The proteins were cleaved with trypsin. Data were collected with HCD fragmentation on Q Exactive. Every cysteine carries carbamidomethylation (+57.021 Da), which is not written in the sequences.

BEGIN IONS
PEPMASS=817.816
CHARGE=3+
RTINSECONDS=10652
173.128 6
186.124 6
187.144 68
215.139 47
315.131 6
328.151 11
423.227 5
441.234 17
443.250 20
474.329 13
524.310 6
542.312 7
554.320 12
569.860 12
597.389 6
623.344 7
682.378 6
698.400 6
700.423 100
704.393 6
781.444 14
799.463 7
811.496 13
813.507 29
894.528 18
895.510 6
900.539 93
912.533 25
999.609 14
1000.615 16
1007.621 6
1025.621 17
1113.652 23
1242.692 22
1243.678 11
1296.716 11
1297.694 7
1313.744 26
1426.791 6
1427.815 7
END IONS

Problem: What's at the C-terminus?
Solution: Lysine, symbol K.

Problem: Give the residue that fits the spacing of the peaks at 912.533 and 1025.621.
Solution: That is a gap of 113.088, so it matches leucine or isoleucine (L/I) (residue mass 113.084).

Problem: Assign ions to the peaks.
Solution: y_3++ (187.144), b_2 (215.139), internal AEN (315.131), internal PET (328.151), internal LPET (441.234), b_4 (443.250), y_4 (474.329), b_5-H2O (524.310), b_5 (542.312), internal PETLI (554.320), y_6 (700.423), b_8-H2O (781.444), b_8 (799.463), y_7 (813.507), b_9-H2O (894.528), y_8 (900.539), b_9 (912.533), y_9 (999.609), y_9 isotope (1000.615), b_10-H2O (1007.621), b_10 (1025.621), y_10 (1113.652), y_11 (1242.692)

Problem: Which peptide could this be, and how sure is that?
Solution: TLLDVVSALLLAENVSLPETLIK, 99%

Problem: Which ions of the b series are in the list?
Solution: b2, b4, b5, b8, b9 and b10.